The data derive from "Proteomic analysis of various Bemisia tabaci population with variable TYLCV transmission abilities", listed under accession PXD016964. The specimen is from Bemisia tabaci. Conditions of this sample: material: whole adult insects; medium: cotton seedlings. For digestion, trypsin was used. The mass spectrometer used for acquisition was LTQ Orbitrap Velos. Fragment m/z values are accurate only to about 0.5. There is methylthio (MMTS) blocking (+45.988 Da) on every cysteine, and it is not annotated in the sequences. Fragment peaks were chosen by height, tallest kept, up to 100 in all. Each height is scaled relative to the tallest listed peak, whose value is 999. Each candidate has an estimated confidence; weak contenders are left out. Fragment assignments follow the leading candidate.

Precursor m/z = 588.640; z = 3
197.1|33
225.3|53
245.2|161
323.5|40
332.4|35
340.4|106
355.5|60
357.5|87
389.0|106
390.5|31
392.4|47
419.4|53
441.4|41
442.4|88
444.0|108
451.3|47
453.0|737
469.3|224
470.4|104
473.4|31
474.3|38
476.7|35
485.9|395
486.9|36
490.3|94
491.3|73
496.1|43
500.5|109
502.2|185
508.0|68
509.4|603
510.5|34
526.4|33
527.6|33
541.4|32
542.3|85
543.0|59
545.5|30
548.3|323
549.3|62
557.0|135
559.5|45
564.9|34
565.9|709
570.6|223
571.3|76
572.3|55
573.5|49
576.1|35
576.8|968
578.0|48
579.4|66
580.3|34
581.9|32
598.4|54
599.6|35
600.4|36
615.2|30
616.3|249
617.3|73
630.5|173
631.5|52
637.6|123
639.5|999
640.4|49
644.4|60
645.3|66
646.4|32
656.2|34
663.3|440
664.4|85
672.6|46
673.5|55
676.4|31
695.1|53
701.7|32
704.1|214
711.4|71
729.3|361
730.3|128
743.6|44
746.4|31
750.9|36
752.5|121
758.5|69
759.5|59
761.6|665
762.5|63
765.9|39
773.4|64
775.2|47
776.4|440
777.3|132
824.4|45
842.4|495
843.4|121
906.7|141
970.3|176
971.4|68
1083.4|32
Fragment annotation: 389.0 is y7^2, 453.0 is y8^2, 469.3 is b4-H2O, 485.9 is b8-H2O^2, 500.5 is y9-H2O^2, 509.4 is y9^2, 542.3 is b9-H2O^2, 548.3 is y5, 549.3 is y5 13C, 557.0 is y10-H2O^2, 565.9 is y10^2, 616.3 is b5-H2O, 617.3 is b5-H2O 13C, 630.5 is y11-H2O^2, 637.6 is b11^2, 639.5 is y11^2, 663.3 is y6, 664.4 is y6 13C, 704.1 is y12^2, 729.3 is b6-H2O, 730.3 is b6-H2O 13C, 752.5 is b13^2 or y13-H2O^2, 761.6 is y13^2, 776.4 is y7, 777.3 is y7 13C
Hits: {"EIDEFLLKLDGTENK": 0.99}
Mods: none
Backbone bonds with an ion: 10 of 14
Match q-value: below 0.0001
Measured neutral mass: 1762.898 Da
Order taken from the database: E1-I2, T12-K15